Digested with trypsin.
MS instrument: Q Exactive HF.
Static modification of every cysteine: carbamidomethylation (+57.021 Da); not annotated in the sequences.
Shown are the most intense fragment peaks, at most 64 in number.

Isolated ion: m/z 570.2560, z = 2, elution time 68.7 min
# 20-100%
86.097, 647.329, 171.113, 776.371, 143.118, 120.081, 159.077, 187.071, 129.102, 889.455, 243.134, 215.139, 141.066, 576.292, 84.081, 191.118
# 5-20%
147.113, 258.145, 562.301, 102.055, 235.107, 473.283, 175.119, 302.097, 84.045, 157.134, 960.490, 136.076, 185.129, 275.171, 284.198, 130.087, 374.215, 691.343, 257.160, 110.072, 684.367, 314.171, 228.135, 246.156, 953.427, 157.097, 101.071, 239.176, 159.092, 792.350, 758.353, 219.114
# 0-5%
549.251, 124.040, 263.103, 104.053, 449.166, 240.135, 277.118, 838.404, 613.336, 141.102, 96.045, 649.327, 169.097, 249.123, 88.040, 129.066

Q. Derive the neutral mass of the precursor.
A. Applying (m/z − 1.00728) × 2 yields 1138.497 Da.

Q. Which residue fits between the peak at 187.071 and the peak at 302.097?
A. Gap: 115.026 | Match: aspartate (D) | Residue mass: 115.027

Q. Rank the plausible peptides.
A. GEDFEGMVQK
Match confidence: 99%
Next best: none

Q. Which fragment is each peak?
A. [(120.081, "immonium F"), (159.077, "a2"), (187.071, "b2"), (129.102, "y1-H2O"), (84.081, "immonium K-NH3"), (147.113, "y1"), (258.145, "y2-NH3"), (562.301, "y5"), (102.055, "immonium E"), (302.097, "b3"), (84.045, "immonium E-H2O"), (275.171, "y2"), (130.087, "y1-NH3"), (691.343, "y6"), (257.160, "y2-H2O"), (101.071, "immonium Q"), (104.053, "immonium M"), (449.166, "b4"), (838.404, "y7"), (88.040, "immonium D")]

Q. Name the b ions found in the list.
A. b2, b3 and b4.

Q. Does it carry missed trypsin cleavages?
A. None were missed.

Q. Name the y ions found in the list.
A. y1, y2, y5, y6 and y7.

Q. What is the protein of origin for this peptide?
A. BAHD acyltransferase DCR (LOC100790669, I1MPK1), residues 56 to 65; the same sequence is also encoded elsewhere (other genes: 1).